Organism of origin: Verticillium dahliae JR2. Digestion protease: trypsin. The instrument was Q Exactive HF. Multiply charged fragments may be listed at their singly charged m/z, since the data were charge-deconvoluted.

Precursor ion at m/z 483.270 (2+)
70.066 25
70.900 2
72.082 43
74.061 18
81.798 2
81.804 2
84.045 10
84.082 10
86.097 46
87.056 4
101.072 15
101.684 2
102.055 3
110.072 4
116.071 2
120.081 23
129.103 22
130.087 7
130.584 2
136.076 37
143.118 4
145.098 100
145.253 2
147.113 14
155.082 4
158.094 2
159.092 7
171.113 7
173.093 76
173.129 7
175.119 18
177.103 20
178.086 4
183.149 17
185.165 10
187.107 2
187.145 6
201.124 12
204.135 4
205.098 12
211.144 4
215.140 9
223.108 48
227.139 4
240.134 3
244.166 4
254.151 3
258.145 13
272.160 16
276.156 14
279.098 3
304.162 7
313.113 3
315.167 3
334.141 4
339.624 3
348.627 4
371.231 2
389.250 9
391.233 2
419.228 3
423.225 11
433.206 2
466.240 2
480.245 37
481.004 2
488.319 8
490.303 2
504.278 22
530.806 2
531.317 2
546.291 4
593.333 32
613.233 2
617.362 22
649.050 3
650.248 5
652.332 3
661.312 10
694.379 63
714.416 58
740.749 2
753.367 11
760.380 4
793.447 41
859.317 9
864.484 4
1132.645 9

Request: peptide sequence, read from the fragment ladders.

Precursor record: m/z 483.270 | charge 2+ | neutral mass 964.525 Da.

Start at 19.018 (water plus a proton) and follow the y series from the C-terminus:
y1 147.113: +128.095 = K
y2 276.156: +129.043 = E
y3 423.225: +147.069 = F
y4 480.245: +57.020 = G
y5 593.333: +113.088 = L/I
y6 694.379: +101.046 = T
y7 793.447: +99.068 = V
y8 864.484: +71.037 = A
Mass difference, last y ion to MH+: 101.05 = T

b ladder from the N-terminus, baseline proton = 1.007:
b2 173.093: +172.086 = a gap (could be A + T, in either order)
b3 272.160: +99.067 = V

The match is TAVTLGFEK (calculated mass 964.523 Da). The ladders do not distinguish L from I.

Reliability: confident
Peak annotations: 72.082 (immonium V) | 74.061 (a1) | 84.045 (immonium E-H2O) | 84.082 (immonium K-NH3) | 86.097 (immonium L/I) | 102.055 (immonium E) | 120.081 (immonium F) | 129.103 (y1-H2O) | 130.087 (y1-NH3) | 143.118 (internal AV-CO) | 145.098 (a2) | 147.113 (y1) | 155.082 (b2-H2O) | 171.113 (internal AV) | 173.093 (b2) | 173.129 (internal VT-CO) | 177.103 (internal GF-CO) | 187.145 (internal TL-CO) | 201.124 (internal VT) | 205.098 (internal GF) | 215.140 (internal TL) | 244.166 (a3) | 254.151 (b3-H2O) | 258.145 (y2-H2O) | 272.160 (b3) | 276.156 (y2) | 334.141 (internal GFE) | 371.231 (internal VTLG) | 419.228 (internal TLGF) | 423.225 (y3) | 480.245 (y4) | 593.333 (y5) | 694.379 (y6) | 793.447 (y7) | 864.484 (y8)